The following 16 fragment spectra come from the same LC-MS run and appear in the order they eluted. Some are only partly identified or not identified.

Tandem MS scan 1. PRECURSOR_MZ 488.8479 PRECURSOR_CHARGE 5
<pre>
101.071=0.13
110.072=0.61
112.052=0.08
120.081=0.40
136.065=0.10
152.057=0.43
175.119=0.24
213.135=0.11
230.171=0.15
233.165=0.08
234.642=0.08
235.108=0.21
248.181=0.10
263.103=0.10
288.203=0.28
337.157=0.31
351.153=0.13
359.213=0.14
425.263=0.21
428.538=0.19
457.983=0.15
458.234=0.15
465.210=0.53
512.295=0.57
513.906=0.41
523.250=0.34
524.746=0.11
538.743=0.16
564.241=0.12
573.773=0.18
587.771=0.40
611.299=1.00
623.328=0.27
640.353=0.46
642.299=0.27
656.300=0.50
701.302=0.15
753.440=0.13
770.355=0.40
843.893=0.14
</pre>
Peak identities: 101.071 [imm. Q], 110.072 [imm. H], 120.081 [imm. F], 175.119 [y1], 213.135 [y3^2+], 230.171 [cleaved tag], 235.108 [internal DF-28], 263.103 [internal DF], 288.203 [y2], 359.213 [b1], 425.263 [y3], 512.295 [y4], 513.906 [b10^3+], 523.250 [b6^2+], 564.241 [internal YRDE], 587.771 [b7^2+], 611.299 [b3], 623.328 [y5-17], 640.353 [y5], 656.300 [b8^2+], 753.440 [y6], 770.355 [b10^2+], 843.893 [b11^2+]
Interpretation: [TMT6plex]-EHDYRDEHLDFIQSHLR picked at isotope +1
Match confidence: confident, 99%
Share of listed intensity explained: 70%
Protein's organism: Homo sapiens

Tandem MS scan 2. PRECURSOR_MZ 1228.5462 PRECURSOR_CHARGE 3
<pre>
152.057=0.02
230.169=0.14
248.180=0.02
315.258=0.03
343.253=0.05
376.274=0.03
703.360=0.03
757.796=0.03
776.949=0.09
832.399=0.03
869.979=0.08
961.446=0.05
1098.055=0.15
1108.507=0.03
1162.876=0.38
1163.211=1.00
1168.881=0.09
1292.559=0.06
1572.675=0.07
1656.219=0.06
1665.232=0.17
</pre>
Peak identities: 230.169 [cleaved tag], 315.258 [a1], 343.253 [b1], 376.274 [y1], 703.360 [b4], 776.949 [y10^2+], 832.399 [b5], 869.979 [y12^2+], 961.446 [b6], 1098.055 [y16-98^2+], 1108.507 [b7], 1292.559 [b9-98]
Interpretation: [TMT6plex]-IAC[Carbamidomethyl]EEEFS[Phospho]DS[Phospho]EEEGEGGRK[TMT6plex]NSSNFK[TMT6plex] picked at isotope +1
Match confidence: probable, 85%
Share of listed intensity explained: 30%
Protein's organism: Homo sapiens

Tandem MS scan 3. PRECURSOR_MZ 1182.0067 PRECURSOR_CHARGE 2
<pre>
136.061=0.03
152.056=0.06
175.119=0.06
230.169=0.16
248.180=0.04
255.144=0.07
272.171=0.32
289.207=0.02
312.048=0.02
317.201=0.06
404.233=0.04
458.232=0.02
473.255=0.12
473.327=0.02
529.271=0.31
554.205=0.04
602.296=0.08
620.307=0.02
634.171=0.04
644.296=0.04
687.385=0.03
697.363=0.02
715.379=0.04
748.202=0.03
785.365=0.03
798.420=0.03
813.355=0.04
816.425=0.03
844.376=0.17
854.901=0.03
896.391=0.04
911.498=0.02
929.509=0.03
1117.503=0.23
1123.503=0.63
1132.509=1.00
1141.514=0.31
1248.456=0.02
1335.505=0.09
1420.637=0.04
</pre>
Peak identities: 175.119 [y1], 230.169 [cleaved tag], 255.144 [y2-17], 272.171 [y2], 289.207 [a1], 317.201 [b1], 404.233 [b2], 458.232 [y4], 473.255 [b3-98], 529.271 [y5], 602.296 [b4-98], 644.296 [y6], 715.379 [b5-98], 785.365 [a5], 813.355 [b5], 816.425 [b6-98], 844.376 [y8], 896.391 [y16^2+], 929.509 [b7-98], 1132.509 [parent-98^2+], 1335.505 [y12], 1420.637 [b11-98]
Interpretation: [TMT6plex]-SSS[Phospho]EITLSEC[Carbamidomethyl]DAEDAGEPR picked at isotope +1
Match confidence: probable, 95%
Share of listed intensity explained: 63%
Protein's organism: Homo sapiens

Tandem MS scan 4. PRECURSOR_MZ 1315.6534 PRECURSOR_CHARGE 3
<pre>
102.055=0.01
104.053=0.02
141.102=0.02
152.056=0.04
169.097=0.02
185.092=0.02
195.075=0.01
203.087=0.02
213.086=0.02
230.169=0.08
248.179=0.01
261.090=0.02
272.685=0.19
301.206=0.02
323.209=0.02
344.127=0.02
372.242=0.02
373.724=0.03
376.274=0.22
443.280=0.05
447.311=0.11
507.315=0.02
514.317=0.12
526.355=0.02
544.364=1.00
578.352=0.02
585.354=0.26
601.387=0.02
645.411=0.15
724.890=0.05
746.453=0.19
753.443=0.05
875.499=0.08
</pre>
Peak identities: 102.055 [imm. E], 104.053 [imm. M], 141.102 [internal PA-28], 169.097 [internal PA], 230.169 [cleaved tag], 272.685 [y3^2+], 323.209 [y4^2+], 376.274 [y1], 447.311 [y2], 526.355 [y3-18], 544.364 [y3], 645.411 [y4]
Interpretation: [TMT6plex]-EDEENQEDFDELPLLTFTDGEDMK[TMT6plex]TPAK[TMT6plex] picked at isotope +1
Match confidence: possible, 55%

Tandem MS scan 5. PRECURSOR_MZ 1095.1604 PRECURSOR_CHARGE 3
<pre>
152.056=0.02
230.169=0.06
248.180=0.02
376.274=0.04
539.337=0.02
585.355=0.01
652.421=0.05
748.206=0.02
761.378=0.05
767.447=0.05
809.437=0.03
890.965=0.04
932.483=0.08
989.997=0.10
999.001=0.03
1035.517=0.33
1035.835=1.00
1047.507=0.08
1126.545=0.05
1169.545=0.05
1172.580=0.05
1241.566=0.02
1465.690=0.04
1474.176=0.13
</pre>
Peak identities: 230.169 [cleaved tag], 376.274 [y1], 539.337 [y2], 652.421 [y3], 761.378 [b4], 767.447 [y4], 809.437 [b9^2+], 1126.545 [y7], 1241.566 [y8]
Interpretation: [TMT6plex]-ERMDEEQK[TMT6plex]LY[Phospho]T[Phospho]DDEDDIYK[TMT6plex] picked at isotope +1
Match confidence: probable, 85%
Share of listed intensity explained: 16%
Protein's organism: Homo sapiens

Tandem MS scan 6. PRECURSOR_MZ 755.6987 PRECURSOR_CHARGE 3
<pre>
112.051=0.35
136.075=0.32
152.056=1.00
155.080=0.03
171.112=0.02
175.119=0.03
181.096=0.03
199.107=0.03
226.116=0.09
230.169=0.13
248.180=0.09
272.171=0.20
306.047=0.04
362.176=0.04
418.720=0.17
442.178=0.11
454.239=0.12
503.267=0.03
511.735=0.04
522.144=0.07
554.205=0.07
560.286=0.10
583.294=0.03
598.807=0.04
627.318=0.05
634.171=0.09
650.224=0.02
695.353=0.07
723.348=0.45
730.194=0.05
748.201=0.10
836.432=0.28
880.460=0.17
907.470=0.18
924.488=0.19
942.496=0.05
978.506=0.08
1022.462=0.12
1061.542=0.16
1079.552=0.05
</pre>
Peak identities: 136.075 [imm. Y], 171.112 [internal PT-28], 175.119 [y1], 181.096 [internal PT-18], 199.107 [internal PT], 230.169 [cleaved tag], 272.171 [y2], 503.267 [b3], 511.735 [y9^2+], 560.286 [b4], 627.318 [y6-98], 695.353 [a5], 723.348 [b5], 836.432 [b6], 907.470 [b7], 924.488 [y9-98], 978.506 [b8], 1022.462 [y9], 1061.542 [b9-18], 1079.552 [b9]
Interpretation: [TMT6plex]-GSEGYLAATYPTVGQTS[Phospho]PR picked at isotope +1
Match confidence: probable, 90%
Competing matches: [TMT6plex]-GSEGYLAATYPTVGQT[Phospho]SPR picked at isotope +1 (unlikely, 5%)
Same sequence; the site is what is uncertain.
Share of listed intensity explained: 48%
Protein's organism: Homo sapiens

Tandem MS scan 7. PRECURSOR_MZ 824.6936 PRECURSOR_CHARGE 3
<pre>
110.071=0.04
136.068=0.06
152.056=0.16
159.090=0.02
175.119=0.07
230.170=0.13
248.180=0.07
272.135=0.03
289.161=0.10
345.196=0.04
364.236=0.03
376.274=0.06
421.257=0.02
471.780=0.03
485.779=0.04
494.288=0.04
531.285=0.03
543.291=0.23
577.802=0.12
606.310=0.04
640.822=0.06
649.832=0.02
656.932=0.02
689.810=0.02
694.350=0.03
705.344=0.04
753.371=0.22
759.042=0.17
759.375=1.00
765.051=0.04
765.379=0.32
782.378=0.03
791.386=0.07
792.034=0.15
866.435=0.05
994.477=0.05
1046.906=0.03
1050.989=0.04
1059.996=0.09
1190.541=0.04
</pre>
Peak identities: 175.119 [y1], 230.170 [cleaved tag], 272.135 [y2-17], 289.161 [y2], 345.196 [b1], 364.236 [b4^2+], 421.257 [b5^2+], 485.779 [b6^2+], 531.285 [y4], 543.291 [b7^2+], 577.802 [b8-98^2+], 606.310 [b9-98^2+], 689.810 [b10-98^2+], 694.350 [y5], 866.435 [y7]
Interpretation: [TMT6plex]-DILRNEDS[Phospho]GS[Phospho]ETAYLENR picked at isotope +1
Match confidence: confident, 98%
Share of listed intensity explained: 25%
Protein's organism: Homo sapiens

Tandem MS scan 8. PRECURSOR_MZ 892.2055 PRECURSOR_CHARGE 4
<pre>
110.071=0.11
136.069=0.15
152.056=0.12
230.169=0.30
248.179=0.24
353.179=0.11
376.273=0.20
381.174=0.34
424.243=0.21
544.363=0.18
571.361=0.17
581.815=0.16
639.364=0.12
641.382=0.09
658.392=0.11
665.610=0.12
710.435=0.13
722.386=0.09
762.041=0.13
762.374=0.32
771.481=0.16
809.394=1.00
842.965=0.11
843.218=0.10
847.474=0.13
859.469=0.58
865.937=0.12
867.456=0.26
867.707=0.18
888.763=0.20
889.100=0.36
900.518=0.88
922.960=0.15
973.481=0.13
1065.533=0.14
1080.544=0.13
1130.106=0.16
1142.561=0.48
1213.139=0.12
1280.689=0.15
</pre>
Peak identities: 110.071 [imm. H], 230.169 [cleaved tag], 376.273 [y1], 544.363 [y3], 867.456 [parent-98^4+], 867.707 [parent-98^4+ isotope], 1065.533 [b16-98^2+]
Interpretation: [TMT6plex]-T[Phospho]LYRSLC[Carbamidomethyl]SC[Carbamidomethyl]VFPLHSPTRPPSPASAPK[TMT6plex] picked at isotope +1
Match confidence: unlikely, 20%
Competing matches: [TMT6plex]-TVYLQS[Phospho]ALSSSTSAEK[TMT6plex]FPSPHPS[Phospho]PAK[TMT6plex] picked at isotope +1 (unlikely, 10%); [TMT6plex]-TVY[Phospho]LQSALSSSTSAEK[TMT6plex]FPSPHPS[Phospho]PAK[TMT6plex] picked at isotope +1 (unlikely, 5%)

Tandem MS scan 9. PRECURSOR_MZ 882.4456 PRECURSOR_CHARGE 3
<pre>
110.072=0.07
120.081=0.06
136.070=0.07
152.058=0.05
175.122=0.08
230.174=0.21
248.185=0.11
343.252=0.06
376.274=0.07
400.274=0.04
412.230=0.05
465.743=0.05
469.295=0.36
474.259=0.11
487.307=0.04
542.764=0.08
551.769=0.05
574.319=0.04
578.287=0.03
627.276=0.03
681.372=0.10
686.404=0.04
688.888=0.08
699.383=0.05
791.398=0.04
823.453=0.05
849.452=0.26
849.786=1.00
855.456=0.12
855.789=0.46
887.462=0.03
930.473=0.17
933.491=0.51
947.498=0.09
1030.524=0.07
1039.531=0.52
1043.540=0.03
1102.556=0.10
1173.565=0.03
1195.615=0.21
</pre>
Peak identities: 175.122 [y1], 343.252 [b1], 400.274 [b2], 465.743 [y8-17^2+], 469.295 [b3-98], 474.259 [y4], 574.319 [y10^2+], 681.372 [b5-98], 823.453 [y15^2+], 849.452 [parent-98^3+], 849.786 [parent-98^3+ isotope], 930.473 [y8-17], 933.491 [y17^2+], 947.498 [y8], 1030.524 [y19-18^2+], 1039.531 [y19^2+], 1043.540 [y9-17], 1102.556 [y21-98^2+], 1173.565 [b10-98]
Interpretation: [TMT6plex]-LGS[Phospho]PDYGNSALLSLPGYRPTTR picked at isotope +1
Match confidence: probable, 95%
Share of listed intensity explained: 65%
Protein's organism: Homo sapiens

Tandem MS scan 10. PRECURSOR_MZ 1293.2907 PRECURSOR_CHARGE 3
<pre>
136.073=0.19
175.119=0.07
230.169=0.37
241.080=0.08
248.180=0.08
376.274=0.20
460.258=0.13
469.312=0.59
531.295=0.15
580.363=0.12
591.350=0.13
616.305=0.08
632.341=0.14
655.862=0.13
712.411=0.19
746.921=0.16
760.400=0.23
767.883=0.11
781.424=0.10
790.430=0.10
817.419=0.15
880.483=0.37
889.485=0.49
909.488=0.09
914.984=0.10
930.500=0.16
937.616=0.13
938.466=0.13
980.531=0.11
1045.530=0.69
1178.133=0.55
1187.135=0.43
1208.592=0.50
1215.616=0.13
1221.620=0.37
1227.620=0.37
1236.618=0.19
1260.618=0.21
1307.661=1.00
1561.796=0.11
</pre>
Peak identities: 136.073 [imm. Y], 230.169 [cleaved tag], 376.274 [y1], 460.258 [b2], 469.312 [y4^2+], 531.295 [b3], 580.363 [y3], 591.350 [y6^2+], 632.341 [b4], 655.862 [y7^2+], 712.411 [y8^2+], 746.921 [y9-98^2+], 760.400 [b5], 790.430 [y10-98^2+], 817.419 [b6], 889.485 [y12-98^2+], 930.500 [b7], 937.616 [y4], 938.466 [y12^2+], 1045.530 [b8], 1208.592 [b9], 1307.661 [b10]
Interpretation: [TMT6plex]-TEATQGLDYVPSAGTIS[Phospho]PTSS[Phospho]LEEDK[TMT6plex]GFK[TMT6plex] picked at isotope +2
Match confidence: likely, 65%
Competing matches: [TMT6plex]-TEATQGLDYVPS[Phospho]AGTISPTSS[Phospho]LEEDK[TMT6plex]GFK[TMT6plex] picked at isotope +2 (unlikely, 10%); [TMT6plex]-TEATQGLDYVPSAGTIS[Phospho]PTS[Phospho]SLEEDK[TMT6plex]GFK[TMT6plex] picked at isotope +2 (unlikely, 10%); [TMT6plex]-TEATQGLDYVPSAGT[Phospho]ISPTSS[Phospho]LEEDK[TMT6plex]GFK[TMT6plex] picked at isotope +2 (unlikely, 5%)
Same sequence; the site is what is uncertain.
Protein's organism: Homo sapiens

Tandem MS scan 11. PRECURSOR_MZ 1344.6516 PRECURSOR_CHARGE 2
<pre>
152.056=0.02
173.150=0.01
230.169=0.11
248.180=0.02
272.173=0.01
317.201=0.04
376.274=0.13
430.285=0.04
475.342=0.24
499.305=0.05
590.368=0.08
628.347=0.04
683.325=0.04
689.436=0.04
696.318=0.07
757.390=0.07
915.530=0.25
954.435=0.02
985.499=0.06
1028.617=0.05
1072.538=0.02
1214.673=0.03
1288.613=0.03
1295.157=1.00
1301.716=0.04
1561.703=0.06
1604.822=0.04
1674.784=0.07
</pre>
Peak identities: 230.169 [cleaved tag], 317.201 [b1], 376.274 [y1], 430.285 [b2], 475.342 [y2], 499.305 [b3-98], 590.368 [y3], 628.347 [b4-98], 689.436 [y4], 757.390 [b5-98], 915.530 [y6], 954.435 [b6], 985.499 [b7-98], 1028.617 [y7], 1072.538 [b8-98], 1214.673 [y9], 1288.613 [b10-98], 1295.157 [parent-98^2+], 1301.716 [y10], 1561.703 [b13-98], 1604.822 [y13], 1674.784 [b14-98]
Interpretation: [TMT6plex]-SLS[Phospho]EEVESSESGELPEVDVK[TMT6plex] picked at isotope +1
Match confidence: confident, 99%
Share of listed intensity explained: 94%
Protein's organism: Homo sapiens

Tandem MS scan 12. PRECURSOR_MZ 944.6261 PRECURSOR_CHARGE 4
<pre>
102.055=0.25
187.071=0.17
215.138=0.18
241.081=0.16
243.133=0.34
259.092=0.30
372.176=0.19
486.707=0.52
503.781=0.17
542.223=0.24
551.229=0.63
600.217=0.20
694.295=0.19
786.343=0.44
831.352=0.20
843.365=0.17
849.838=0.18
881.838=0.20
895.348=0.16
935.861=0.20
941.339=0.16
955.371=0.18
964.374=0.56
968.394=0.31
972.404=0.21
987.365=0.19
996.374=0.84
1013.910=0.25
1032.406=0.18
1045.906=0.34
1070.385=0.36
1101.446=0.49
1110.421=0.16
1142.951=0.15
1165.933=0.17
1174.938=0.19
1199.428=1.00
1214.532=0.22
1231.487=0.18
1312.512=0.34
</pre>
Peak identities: 102.055 [imm. E], 187.071 [internal EG], 215.138 [internal EI-28], 241.081 [internal EE-18], 243.133 [internal EI], 259.092 [internal EE], 372.176 [internal EEI], 694.295 [y5-64], 786.343 [b5-98], 831.352 [y6-64], 843.365 [b6-98], 849.838 [y13-64^2+], 881.838 [y13^2+], 895.348 [y6], 941.339 [b6], 964.374 [y16-64^2+], 972.404 [b7-98], 987.365 [y16-18^2+], 996.374 [y16^2+], 1013.910 [y17-64^2+], 1032.406 [y7], 1045.906 [y17^2+], 1070.385 [b7], 1101.446 [b8-98], 1110.421 [y18^2+], 1142.951 [y19-64^2+], 1165.933 [y19-18^2+], 1174.938 [y19^2+], 1199.428 [b8], 1214.532 [b9-98], 1231.487 [y20^2+], 1312.512 [b9]
Interpretation: [TMT6plex]-EDNS[Phospho]EGEEILEEVGGDLEEEDDHHM[Oxidation]EFC[Carbamidomethyl]R picked at isotope +2
Match confidence: probable, 90%
Share of listed intensity explained: 79%
Protein's organism: Homo sapiens

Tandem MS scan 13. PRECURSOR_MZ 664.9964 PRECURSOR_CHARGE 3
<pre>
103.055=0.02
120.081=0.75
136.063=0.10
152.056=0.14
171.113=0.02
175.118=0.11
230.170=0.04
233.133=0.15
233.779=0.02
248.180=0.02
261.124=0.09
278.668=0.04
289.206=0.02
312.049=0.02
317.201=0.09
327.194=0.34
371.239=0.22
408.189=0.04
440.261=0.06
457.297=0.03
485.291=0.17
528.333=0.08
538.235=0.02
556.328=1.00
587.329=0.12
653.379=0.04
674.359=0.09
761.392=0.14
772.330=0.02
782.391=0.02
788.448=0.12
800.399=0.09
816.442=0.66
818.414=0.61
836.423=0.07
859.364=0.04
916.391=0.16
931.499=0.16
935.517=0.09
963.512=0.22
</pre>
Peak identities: 120.081 [imm. F], 171.113 [internal LG], 175.118 [y1], 230.170 [cleaved tag], 261.124 [internal PY], 289.206 [a1], 317.201 [b1], 371.239 [y3], 408.189 [internal PYF], 440.261 [y4-98], 457.297 [a3], 485.291 [b3], 528.333 [a4], 538.235 [y4], 556.328 [b4], 587.329 [y5-98], 653.379 [b5], 674.359 [y6-98], 761.392 [y7-98], 772.330 [y6], 788.448 [a6], 816.442 [b6], 818.414 [y8-98], 859.364 [y7], 916.391 [y8], 931.499 [y9-98], 935.517 [a7], 963.512 [b7]
Interpretation: [TMT6plex]-SPAAPYFLGSSFS[Phospho]PVR picked at isotope +1
Match confidence: confident, 99%
Share of listed intensity explained: 83%
Protein's organism: Homo sapiens

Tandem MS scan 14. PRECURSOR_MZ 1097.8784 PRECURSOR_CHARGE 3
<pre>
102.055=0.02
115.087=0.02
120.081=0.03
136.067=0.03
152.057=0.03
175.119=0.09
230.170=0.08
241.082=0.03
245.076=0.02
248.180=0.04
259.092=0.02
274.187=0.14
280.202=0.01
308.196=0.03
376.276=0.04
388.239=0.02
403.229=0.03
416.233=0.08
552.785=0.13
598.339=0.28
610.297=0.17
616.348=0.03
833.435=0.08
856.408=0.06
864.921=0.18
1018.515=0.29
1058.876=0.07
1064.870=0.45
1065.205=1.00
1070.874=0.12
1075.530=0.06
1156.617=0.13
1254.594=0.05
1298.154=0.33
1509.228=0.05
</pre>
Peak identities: 102.055 [imm. E], 120.081 [imm. F], 175.119 [y1], 230.170 [cleaved tag], 241.082 [internal EE-18], 259.092 [internal EE], 274.187 [y2], 308.196 [internal PPL], 388.239 [a2], 403.229 [y3], 416.233 [b2], 552.785 [y9^2+], 598.339 [b4-18], 610.297 [y10^2+], 616.348 [b4], 833.435 [y7], 856.408 [y15-17^2+], 864.921 [y15^2+], 1018.515 [y18^2+], 1075.530 [y19^2+], 1156.617 [b9-98], 1254.594 [b9]
Interpretation: [TMT6plex]-GELSPS[Phospho]FLNPPLPPSIDDRDLSTEEVR picked at isotope +2
Match confidence: likely, 65%
Competing matches: [TMT6plex]-GELS[Phospho]PSFLNPPLPPSIDDRDLSTEEVR picked at isotope +2 (unlikely, 25%)
Same sequence; the site is what is uncertain.
Protein's organism: Homo sapiens

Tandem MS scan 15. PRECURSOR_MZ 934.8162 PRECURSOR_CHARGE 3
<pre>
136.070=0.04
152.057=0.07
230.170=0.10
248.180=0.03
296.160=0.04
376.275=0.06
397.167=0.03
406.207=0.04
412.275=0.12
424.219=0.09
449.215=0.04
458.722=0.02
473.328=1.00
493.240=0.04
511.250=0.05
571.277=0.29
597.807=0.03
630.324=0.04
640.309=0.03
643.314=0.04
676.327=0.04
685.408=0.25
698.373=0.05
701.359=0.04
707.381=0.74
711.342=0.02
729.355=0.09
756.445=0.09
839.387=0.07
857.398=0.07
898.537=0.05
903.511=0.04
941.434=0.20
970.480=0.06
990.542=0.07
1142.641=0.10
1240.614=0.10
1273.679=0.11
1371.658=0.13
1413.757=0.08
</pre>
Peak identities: 230.170 [cleaved tag], 296.160 [internal PPT], 376.275 [y1], 397.167 [b1], 412.275 [b2-98], 424.219 [internal PPTQ], 473.328 [y2], 511.250 [internal PPTQS], 676.327 [b4-18], 685.408 [y4], 698.373 [y11-18^2+], 707.381 [y11^2+], 756.445 [y5], 839.387 [b5-18], 857.398 [b5], 903.511 [y6], 970.480 [b6], 990.542 [y7], 1142.641 [b9-98], 1240.614 [b9], 1413.757 [y11]
Interpretation: [TMT6plex]-S[Phospho]LPSYLNGVM[Oxidation]PPTQSFAPDPK[TMT6plex] picked at isotope +2
Match confidence: confident, 99%
Share of listed intensity explained: 71%
Protein's organism: Homo sapiens

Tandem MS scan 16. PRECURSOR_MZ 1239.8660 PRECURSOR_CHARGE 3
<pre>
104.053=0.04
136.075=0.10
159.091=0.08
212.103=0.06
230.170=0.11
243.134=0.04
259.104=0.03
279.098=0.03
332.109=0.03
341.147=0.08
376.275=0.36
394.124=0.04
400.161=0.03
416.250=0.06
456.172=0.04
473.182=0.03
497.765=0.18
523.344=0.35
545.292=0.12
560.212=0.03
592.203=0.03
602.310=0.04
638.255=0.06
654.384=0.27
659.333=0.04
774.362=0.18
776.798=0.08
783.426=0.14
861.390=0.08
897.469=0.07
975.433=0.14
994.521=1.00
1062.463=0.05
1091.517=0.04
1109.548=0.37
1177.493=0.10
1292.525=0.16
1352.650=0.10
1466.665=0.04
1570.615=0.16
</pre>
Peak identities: 104.053 [imm. M], 136.075 [imm. Y], 159.091 [imm. W], 212.103 [internal PN], 230.170 [cleaved tag], 243.134 [internal LE], 259.104 [internal SNG], 279.098 [internal DY], 332.109 [internal ESD], 341.147 [internal PNE], 376.275 [y1], 394.124 [internal DDY], 416.250 [b1], 456.172 [internal DPNE], 497.765 [y6^2+], 523.344 [y2], 545.292 [b2], 602.310 [b3], 654.384 [y3], 659.333 [b4], 774.362 [b5], 783.426 [y4], 861.390 [b6], 897.469 [y5], 975.433 [b7], 994.521 [y6], 1062.463 [b8], 1109.548 [y7], 1177.493 [b9], 1292.525 [b10], 1352.650 [y9], 1570.615 [b12]
Interpretation: [TMT6plex]-WEGGDSNSDDYDLESDM[Oxidation]SNGWDPNEMFK[TMT6plex] picked at isotope +3
Match confidence: likely, 65%
Competing matches: [TMT6plex]-WEGGDSNSDDYDLESDM[Oxidation]SN[Deamidated]GWDPNEMFK[TMT6plex] picked at isotope +2 (unlikely, 35%)
Deamidation and a 13C precursor both add about 1 Da.
Protein's organism: Homo sapiens

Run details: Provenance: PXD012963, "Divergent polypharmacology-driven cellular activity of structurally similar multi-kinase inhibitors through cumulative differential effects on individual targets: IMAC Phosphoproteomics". The origin of the sample is Homo sapiens. The study compares two structurally related multi-kinase inhibitors, foretinib and cabozantinib, in lung cancer cells to explain their different anticancer activity. This dataset holds IMAC phosphoproteomics of H1155 cells treated with either drug or DMSO in duplicate, with all six samples combined in one TMT 6-plex pool and split into fractions. The peptides come from proteins digested with trypsin. MS instrument: Q Exactive.